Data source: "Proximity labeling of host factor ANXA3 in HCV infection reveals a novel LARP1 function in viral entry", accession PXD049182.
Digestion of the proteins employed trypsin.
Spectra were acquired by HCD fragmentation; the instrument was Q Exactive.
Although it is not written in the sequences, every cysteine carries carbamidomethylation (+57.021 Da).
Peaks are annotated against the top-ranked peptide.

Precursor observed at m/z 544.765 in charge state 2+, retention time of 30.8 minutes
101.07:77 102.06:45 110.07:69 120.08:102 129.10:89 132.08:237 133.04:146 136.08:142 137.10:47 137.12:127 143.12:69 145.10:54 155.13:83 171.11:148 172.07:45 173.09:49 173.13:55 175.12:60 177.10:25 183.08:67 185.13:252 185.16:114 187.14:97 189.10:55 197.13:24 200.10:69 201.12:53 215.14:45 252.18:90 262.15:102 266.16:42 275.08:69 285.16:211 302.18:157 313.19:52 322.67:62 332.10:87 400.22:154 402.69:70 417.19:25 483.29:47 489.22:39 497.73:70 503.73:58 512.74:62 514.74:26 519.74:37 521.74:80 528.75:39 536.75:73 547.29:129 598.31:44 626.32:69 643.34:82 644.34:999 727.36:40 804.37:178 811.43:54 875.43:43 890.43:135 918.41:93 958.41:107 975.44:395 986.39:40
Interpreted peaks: 101.07 Q immonium, 120.08 F immonium, 133.04 C(cam) immonium, 143.12 a2, 171.11 b2, 172.07 internal GN, 185.13 y1, 275.08 internal NC, 285.16 b3, 313.19 y2, 322.67 y5²⁺, 332.10 internal GNC, 400.22 y3, 402.69 y6²⁺, 547.29 y4, 644.34 y5, 804.37 y6, 918.41 y7, 958.41 y8-NH3, 975.44 y8
ID: IGNCPFSQR[Label:13C(6)15N(4)] (confidence 99%)
Monoisotopic mass: 1087.5108 Da
Matched intensity: 53%
Backbone bonds with an ion: 8 of 8
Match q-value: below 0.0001
Residues the ladder does not order: none